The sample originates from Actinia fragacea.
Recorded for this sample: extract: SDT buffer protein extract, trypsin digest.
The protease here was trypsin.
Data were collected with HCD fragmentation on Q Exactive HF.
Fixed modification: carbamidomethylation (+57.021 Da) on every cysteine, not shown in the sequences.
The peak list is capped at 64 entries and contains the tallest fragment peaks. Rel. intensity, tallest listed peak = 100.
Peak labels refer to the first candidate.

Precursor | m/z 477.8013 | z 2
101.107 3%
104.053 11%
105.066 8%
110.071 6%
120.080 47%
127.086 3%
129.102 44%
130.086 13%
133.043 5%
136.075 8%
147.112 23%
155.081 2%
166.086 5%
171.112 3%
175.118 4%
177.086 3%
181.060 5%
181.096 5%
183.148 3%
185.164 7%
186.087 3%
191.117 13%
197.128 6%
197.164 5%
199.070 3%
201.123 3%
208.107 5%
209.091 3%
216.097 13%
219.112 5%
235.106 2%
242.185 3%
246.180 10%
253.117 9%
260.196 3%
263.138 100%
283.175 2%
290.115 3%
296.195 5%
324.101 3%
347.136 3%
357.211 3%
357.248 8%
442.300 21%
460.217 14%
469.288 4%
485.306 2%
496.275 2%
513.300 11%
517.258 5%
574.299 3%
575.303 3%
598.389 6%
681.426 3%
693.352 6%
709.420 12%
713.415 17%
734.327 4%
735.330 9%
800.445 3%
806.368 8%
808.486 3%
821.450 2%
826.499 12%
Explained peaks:
a1	101.107
y1-H2O	129.102
y1-NH3	130.086
y1	147.112
b2	242.185
y2	246.180
VPV internal	296.195
b3	357.211
y4	442.300
precursor-NH3++	469.288
a5	485.306
b5-NH3	496.275
b5	513.300
y6	598.389
a7	681.426
b7	709.420
y7	713.415
b8	808.486
y8	826.499
What it could be: {"KLDGVPVVK": "99%"}
Elemental formula: C44H79N11O12 | Monoisotopic mass: 953.5910 Da | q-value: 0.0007 | Protein match: Dynein axonemal light chain 1 (LOC116297538, A0A6P8I1M7) | Residues: 175-183 | Observed mass: 953.588 Da